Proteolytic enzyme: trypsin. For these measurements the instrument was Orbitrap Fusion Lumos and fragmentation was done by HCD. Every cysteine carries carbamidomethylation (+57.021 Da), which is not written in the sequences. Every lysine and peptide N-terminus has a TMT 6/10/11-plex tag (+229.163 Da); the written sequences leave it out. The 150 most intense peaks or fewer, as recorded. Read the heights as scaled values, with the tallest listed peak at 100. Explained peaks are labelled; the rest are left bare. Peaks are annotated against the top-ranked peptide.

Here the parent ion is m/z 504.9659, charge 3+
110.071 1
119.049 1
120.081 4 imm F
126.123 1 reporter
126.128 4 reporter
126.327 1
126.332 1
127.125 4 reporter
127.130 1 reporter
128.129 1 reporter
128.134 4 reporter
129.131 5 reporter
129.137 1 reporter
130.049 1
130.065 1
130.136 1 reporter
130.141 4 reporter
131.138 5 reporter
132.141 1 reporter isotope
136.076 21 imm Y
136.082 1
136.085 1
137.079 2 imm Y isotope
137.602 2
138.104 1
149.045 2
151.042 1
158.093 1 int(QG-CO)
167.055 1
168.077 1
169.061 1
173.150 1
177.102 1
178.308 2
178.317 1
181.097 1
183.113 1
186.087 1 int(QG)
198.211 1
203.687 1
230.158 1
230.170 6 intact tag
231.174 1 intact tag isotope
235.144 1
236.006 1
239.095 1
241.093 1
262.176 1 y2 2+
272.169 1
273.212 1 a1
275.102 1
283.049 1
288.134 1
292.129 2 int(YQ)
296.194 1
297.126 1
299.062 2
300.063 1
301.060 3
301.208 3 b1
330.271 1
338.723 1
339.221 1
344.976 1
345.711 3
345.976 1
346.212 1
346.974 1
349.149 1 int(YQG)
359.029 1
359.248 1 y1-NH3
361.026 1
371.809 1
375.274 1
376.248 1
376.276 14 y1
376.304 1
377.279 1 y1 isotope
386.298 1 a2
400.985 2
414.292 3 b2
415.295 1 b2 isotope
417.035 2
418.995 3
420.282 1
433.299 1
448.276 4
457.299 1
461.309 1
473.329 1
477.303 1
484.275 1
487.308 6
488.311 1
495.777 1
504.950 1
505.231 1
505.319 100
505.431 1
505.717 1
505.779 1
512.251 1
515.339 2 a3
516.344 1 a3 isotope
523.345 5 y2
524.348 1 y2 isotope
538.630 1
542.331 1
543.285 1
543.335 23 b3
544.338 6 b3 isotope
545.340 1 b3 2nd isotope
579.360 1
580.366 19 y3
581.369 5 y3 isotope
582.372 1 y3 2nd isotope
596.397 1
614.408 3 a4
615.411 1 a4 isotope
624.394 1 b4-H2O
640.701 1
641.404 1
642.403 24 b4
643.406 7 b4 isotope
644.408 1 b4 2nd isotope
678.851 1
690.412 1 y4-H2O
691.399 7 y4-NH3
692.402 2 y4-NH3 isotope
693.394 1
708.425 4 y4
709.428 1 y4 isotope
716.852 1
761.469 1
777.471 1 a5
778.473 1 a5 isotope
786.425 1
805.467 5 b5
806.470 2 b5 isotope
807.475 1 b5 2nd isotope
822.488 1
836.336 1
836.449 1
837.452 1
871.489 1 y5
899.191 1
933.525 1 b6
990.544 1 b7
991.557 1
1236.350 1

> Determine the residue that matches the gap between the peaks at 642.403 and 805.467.
Gap 163.064: tyrosine (Y), residue mass 163.063.

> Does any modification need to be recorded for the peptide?
No, none.

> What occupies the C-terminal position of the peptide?
It is lysine (K).

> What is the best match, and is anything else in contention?
1) ALEVYQGFK | 99%